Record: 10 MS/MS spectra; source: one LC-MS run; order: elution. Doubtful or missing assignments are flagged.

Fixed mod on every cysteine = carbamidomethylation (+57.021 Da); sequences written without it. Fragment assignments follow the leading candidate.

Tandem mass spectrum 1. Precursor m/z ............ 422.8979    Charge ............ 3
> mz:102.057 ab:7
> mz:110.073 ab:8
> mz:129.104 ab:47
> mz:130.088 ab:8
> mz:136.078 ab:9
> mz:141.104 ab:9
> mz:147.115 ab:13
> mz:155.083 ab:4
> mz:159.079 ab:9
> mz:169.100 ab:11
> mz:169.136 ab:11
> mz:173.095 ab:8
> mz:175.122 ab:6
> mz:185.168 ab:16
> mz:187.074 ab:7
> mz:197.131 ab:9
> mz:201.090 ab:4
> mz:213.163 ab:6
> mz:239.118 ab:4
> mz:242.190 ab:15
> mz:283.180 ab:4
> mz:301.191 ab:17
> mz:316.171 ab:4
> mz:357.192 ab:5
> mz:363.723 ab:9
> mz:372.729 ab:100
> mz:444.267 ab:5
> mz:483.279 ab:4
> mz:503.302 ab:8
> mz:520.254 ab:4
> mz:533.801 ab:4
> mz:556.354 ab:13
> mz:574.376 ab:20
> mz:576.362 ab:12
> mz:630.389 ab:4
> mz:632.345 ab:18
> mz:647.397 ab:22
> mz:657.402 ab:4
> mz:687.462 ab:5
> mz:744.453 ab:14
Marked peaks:
147.115: y1+ +K
483.279: y8++
533.801: y9++ +T
201.090: b2+ +AE
130.088: y1-NH3+
173.095: a2+
110.073: immonium H
Possible identities:
1. AETHQFLHGVK: high, 90%
Theoretical neutral mass: 1265.6517 Da
Error: +15.9 ppm
Cleavages seen: 3 of 10

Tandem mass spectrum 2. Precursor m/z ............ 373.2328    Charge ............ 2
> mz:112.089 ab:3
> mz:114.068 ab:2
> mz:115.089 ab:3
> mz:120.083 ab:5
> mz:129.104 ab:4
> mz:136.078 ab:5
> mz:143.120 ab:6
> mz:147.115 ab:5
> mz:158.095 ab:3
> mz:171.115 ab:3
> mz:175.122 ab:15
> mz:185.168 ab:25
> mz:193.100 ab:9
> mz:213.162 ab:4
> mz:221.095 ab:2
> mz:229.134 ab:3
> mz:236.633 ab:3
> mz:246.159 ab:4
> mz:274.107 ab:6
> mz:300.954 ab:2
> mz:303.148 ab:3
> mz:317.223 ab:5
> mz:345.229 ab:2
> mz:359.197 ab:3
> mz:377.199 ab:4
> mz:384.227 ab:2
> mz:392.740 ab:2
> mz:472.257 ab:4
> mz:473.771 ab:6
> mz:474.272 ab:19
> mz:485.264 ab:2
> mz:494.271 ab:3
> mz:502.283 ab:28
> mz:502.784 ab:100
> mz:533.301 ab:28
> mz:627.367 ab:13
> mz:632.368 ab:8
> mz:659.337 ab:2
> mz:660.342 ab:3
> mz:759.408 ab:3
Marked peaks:
147.115: y1+ +K
317.223: y3+ +GI
533.301: y5+ +SE
632.368: y6+ +V
213.162: b2+ +LV
129.104: y1-H2O+
185.168: a2+
274.107: internal SEG
Possible identities:
1. LVSEGIK: high, 95%
Theoretical neutral mass: 744.4382 Da
Error: +17.3 ppm
Cleavages seen: 4 of 6

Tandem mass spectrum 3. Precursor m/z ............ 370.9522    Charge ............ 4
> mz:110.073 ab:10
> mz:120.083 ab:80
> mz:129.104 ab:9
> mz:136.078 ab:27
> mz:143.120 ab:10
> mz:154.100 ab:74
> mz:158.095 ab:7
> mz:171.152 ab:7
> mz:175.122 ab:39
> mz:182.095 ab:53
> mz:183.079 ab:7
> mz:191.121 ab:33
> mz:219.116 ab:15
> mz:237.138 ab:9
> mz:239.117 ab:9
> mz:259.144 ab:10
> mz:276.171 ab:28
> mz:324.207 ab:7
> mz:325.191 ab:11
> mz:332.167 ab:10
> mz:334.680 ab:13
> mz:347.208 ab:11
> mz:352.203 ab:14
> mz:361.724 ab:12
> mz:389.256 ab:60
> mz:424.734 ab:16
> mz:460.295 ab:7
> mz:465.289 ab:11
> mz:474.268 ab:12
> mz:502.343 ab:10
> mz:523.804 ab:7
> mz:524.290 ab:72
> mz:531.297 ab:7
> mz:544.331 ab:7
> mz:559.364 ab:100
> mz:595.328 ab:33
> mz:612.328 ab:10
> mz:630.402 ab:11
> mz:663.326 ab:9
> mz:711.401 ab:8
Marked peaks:
175.122: y1+ +R
612.328: y6+
711.401: y7+ +V
424.734: y8++ +H
474.268: y9++ +V
523.804: y10++ +V
158.095: y1-NH3+
129.104: a2+
110.073: immonium H
136.078: immonium Y
Possible identities:
1. VGDYVVHVSHGVGR: high, 90%
Theoretical neutral mass: 1479.7583 Da
Error: +14.4 ppm
Cleavages seen: 6 of 13

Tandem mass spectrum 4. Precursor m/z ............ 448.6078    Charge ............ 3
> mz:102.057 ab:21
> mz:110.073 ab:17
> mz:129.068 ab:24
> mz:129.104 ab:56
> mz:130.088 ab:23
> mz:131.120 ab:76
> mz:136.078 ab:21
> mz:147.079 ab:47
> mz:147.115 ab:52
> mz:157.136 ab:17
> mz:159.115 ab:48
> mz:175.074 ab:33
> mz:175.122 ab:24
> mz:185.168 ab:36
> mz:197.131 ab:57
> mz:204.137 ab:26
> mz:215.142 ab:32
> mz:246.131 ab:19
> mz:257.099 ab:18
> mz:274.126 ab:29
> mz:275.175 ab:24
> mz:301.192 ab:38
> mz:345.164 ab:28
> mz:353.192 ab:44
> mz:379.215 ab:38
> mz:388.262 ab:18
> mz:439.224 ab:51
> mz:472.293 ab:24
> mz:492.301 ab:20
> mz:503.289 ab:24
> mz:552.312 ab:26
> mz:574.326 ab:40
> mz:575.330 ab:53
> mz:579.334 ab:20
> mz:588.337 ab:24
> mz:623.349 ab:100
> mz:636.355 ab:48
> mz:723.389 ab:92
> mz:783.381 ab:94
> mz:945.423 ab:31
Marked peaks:
147.115: y1+ +K
204.137: y2+ +G
301.192: y3+ +P
129.104: b2++ +KK
130.088: y1-NH3+
102.057: immonium E
Possible identities:
1. KKSGLEISSLPGK: high, 90%
Theoretical neutral mass: 1342.7820 Da
Error: +14.5 ppm
Cleavages seen: 4 of 12

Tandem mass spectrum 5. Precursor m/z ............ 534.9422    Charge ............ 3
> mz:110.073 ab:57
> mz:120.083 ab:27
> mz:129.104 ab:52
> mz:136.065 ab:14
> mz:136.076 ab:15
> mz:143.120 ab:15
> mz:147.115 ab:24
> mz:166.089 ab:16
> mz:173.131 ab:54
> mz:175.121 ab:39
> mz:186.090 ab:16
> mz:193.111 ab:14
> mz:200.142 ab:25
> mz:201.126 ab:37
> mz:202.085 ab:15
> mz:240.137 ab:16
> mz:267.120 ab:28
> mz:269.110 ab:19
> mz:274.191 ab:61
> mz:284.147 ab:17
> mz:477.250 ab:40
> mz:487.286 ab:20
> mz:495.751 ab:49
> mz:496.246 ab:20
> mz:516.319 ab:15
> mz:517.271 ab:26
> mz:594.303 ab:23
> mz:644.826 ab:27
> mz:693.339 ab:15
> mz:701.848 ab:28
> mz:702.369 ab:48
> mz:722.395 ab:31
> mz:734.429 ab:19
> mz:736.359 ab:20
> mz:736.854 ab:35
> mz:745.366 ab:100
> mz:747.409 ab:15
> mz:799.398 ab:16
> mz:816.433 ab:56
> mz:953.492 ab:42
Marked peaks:
175.121: y1+ +R
274.191: y2+ +V
516.319: y4+ +IE
816.433: y7+ +NGE
953.492: y8+ +H
477.250: y8++
594.303: y10++ +SF
644.826: y11++ +T
701.848: y12++ +N
745.366: y13++ +S
201.126: b2+ +IS
799.398: y7-NH3+
693.339: y12-NH3++
736.359: y13-H2O++
736.854: y13-NH3++
173.131: a2+
202.085: internal SN
110.073: immonium H
120.083: immonium F
Possible identities:
1. ISNTSFHNGEIEVR: very high, 99%
Theoretical neutral mass: 1601.7798 Da
Error: +15.6 ppm
Cleavages seen: 9 of 13

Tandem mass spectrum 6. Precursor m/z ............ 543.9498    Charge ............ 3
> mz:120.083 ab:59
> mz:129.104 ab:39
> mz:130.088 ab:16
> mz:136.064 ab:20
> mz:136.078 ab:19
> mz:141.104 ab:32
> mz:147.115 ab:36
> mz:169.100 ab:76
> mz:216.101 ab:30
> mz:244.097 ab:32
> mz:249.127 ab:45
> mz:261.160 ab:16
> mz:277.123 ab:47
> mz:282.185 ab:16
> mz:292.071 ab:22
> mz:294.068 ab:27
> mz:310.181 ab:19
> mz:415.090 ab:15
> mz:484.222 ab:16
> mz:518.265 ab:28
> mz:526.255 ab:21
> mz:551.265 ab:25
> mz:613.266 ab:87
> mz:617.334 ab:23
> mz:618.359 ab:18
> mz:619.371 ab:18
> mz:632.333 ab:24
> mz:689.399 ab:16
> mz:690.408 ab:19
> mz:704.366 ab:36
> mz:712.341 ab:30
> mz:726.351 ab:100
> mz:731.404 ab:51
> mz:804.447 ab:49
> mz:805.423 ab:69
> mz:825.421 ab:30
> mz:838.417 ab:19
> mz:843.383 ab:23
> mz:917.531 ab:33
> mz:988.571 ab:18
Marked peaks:
147.115: y1+ +K
261.160: y2+ +N
518.265: y4+ +EQ
617.334: y5+ +V
704.366: y6+ +S
805.423: y7+ +T
484.222: b4+
613.266: b5+ +E
726.351: b6+ +I
825.421: b7+ +V
129.104: y1-H2O+
130.088: y1-NH3+
Possible identities:
1. DRPDEIVTSVEQNK: very high, 99%
Theoretical neutral mass: 1628.8006 Da
Error: +16.5 ppm
Cleavages seen: 9 of 13

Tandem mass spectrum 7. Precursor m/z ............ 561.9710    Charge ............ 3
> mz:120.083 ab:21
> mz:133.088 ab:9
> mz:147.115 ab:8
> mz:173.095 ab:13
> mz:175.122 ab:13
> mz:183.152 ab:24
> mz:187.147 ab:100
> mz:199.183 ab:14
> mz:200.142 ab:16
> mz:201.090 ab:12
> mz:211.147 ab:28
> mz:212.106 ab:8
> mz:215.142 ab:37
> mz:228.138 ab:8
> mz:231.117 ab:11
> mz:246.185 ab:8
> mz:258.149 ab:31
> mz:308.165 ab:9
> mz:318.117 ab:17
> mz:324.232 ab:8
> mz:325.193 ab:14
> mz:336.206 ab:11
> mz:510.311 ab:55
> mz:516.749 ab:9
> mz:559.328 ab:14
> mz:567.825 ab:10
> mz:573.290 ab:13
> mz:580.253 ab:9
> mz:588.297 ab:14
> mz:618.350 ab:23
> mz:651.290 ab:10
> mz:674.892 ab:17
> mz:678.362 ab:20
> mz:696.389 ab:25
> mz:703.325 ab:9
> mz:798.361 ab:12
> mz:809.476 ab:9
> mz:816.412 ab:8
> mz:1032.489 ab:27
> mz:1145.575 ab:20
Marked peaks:
175.122: y1+ +R
588.297: y4+ +HFE
703.325: y5+ +D
816.412: y6+ +I
1032.489: y8+ +SE
516.749: y8++
1145.575: y9+ +L
573.290: y9++
678.362: y11++ +PL
215.142: b2+ +TL
187.147: a2+
183.152: internal PL-CO
200.142: internal LN-CO
211.147: internal PL
212.106: internal NP
228.138: internal LN
324.232: internal PLL
325.193: internal LNP
120.083: immonium F
Possible identities:
1. TLNPLLSEIDHFER: very high, 99%
Theoretical neutral mass: 1682.8628 Da
Error: +16.8 ppm
Cleavages seen: 8 of 13

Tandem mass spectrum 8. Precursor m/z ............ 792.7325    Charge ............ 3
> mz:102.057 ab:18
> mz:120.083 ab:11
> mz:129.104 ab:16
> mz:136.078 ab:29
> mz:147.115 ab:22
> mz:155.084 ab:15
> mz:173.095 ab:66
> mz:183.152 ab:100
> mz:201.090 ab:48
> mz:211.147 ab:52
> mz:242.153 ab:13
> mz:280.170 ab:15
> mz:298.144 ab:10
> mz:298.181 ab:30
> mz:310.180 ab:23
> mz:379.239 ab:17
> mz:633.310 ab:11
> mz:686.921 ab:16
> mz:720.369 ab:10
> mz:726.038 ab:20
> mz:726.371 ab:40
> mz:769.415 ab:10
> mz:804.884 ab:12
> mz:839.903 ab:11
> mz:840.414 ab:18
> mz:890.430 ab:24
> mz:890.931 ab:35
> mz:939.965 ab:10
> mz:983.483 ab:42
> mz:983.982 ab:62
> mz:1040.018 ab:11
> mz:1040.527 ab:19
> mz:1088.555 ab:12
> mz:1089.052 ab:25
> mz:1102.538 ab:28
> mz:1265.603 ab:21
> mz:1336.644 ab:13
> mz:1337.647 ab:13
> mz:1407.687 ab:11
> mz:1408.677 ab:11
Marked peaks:
147.115: y1+ +K
310.180: y2+ +Y
1102.538: y9+
1265.603: y10+ +Y
633.310: y10++
1336.644: y11+ +A
1407.687: y12+ +A
839.903: y15++ +AAE
890.430: y16++ +T
939.965: y17++ +V
983.483: y18++ +S
1040.018: y19++ +L
1088.555: y20++ +P
726.038: y20+++
201.090: b2+ +AE
298.144: b3+ +P
769.415: b8+
129.104: y1-H2O+
173.095: a2+
183.152: internal PL-CO
211.147: internal PL
280.170: internal PLS-H2O
298.181: internal PLS
102.057: immonium E
120.083: immonium F
136.078: immonium Y
726.371: y20+++ isotope
890.931: y16++ isotope
983.982: y18++ isotope
1040.527: y19++ isotope
1089.052: y20++ isotope
1337.647: y11+ isotope
Possible identities:
1. AEPLSVTAAEAAYGDMFKDVYK: very high, 99%
Theoretical neutral mass: 2375.1355 Da
Error: +16.9 ppm
Cleavages seen: 13 of 21

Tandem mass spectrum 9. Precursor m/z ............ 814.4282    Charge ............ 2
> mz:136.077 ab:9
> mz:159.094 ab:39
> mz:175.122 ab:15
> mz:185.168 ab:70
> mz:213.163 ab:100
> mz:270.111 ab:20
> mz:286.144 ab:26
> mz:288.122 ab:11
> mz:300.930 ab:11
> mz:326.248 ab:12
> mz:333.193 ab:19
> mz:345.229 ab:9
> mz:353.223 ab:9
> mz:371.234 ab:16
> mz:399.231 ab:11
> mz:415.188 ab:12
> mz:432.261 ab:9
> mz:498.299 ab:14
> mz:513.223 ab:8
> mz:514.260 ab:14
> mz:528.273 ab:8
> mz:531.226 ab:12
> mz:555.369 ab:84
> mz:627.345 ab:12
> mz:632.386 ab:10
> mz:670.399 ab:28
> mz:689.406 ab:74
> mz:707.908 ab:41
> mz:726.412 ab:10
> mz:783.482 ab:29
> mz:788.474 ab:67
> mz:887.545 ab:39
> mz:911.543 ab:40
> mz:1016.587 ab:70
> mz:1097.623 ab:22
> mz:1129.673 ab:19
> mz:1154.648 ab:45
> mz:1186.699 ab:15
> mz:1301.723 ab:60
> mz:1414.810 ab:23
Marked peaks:
175.122: y1+ +R
345.229: y3+ +GL
555.369: y5+ +PL
670.399: y6+ +D
783.482: y7+ +I
911.543: y8+ +Q
1097.623: y9+ +W
1154.648: y10+ +G
288.122: b3+ +ASE
531.226: b5+ +WG
270.111: b3-H2O+
159.094: immonium W
Possible identities:
1. ASEWGWQIDPLGLR: very high, 99%
Theoretical neutral mass: 1626.8154 Da
Error: +16.2 ppm
Cleavages seen: 9 of 13
Apparently also in the isolation window: LVLDGIEVVGSLVGTR/2 at m/z 813.99, with b2+ 213.163, b3+ 326.248, y3+ 333.193, y4+ 432.261, b5+ 498.299, y6+ 632.386, y7+ 689.406, y8+ 788.474, y9+ 887.545, y10+ 1016.587, y11+ 1129.673, y12+ 1186.699, y13+ 1301.723, y14+ 1414.810

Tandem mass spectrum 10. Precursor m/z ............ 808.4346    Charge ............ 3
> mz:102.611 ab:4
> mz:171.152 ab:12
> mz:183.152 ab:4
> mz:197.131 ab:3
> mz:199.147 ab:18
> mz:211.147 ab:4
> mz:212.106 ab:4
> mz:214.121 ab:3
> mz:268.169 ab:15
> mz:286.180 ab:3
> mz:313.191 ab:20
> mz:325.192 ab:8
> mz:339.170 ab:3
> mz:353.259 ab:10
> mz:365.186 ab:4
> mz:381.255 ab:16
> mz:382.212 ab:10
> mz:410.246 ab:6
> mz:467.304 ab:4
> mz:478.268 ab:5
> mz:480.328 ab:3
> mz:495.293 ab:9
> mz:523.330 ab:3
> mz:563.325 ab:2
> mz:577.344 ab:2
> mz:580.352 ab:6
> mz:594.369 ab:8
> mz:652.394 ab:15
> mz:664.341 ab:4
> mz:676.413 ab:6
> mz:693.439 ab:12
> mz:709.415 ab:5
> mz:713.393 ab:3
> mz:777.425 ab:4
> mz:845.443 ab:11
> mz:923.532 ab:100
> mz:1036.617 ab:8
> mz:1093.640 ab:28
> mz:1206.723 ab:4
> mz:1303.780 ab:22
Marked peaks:
845.443: y15++
286.180: b3+ +LTA
197.131: b2-H2O+
268.169: b3-H2O+
381.255: b4-H2O+
Possible identities:
1. LTALYTAPGFADEVIHIYEATK: low, 60%
2. FPDTKWTEDPLPTIHKLQEK: very low, 10%
3. another sequence or form: very low, 30%
Different peptides fit this precursor.

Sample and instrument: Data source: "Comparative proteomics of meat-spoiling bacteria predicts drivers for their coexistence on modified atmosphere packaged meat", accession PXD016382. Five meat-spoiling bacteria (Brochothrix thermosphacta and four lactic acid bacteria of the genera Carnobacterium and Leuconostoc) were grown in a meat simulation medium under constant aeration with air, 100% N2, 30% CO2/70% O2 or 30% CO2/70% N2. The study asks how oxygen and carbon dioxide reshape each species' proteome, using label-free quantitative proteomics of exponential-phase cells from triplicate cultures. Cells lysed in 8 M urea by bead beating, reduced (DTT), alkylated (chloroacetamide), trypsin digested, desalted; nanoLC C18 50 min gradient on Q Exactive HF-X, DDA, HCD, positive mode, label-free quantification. Sample details: material: bacterial cells; medium: meat simulation medium; time: exponential growth phase. Proteins were subjected to digestion with trypsin. The instrument was Q Exactive HF-X, and the fragmentation method was HCD.